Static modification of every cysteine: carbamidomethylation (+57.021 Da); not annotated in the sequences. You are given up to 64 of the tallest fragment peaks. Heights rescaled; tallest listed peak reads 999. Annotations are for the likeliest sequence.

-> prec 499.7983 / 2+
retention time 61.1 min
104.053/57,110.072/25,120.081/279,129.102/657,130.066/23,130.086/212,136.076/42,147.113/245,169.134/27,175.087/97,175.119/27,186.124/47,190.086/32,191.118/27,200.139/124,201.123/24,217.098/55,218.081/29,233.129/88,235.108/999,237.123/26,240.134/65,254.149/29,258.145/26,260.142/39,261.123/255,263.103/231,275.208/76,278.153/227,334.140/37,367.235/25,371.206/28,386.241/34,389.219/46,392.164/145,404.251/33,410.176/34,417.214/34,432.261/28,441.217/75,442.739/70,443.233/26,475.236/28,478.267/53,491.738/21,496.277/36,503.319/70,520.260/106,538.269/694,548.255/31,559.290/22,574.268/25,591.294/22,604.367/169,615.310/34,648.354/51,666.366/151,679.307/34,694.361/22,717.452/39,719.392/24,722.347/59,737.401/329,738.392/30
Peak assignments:
| m/z | ion |
|---|---|
| 147.113 | y1 |
| 275.208 | y2 |
| 404.251 | y3 |
| 503.319 | y4 |
| 604.367 | y5 |
| 717.452 | y6 |
| 496.277 | b5 |
| 129.102 | y1-H2O |
| 130.086 | y1-NH3 |
| 386.241 | y3-H2O |
| 478.267 | b5-H2O |
| 254.149 | a3 |
Possible sequences:
- [Gln->pyro-Glu]-QGLLTVEKK	0.90
Formula: C45H79N11O14
Precursor error: +1.3 ppm
Matched intensity: 24%
Bonds covered: 6 of 8
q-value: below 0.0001
Species: Helicobacter cinaedi
Observed mass: 997.582 Da

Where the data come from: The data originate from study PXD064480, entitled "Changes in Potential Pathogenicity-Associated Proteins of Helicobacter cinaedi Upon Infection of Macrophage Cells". Taxon: Helicobacter cinaedi CCUG 18818 = ATCC BAA-847. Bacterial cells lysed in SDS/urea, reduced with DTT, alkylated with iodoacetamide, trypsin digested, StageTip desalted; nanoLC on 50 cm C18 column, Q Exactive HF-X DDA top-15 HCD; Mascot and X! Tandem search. Sample conditions: strain: ATCC BAA-847. Protein cleavage by trypsin.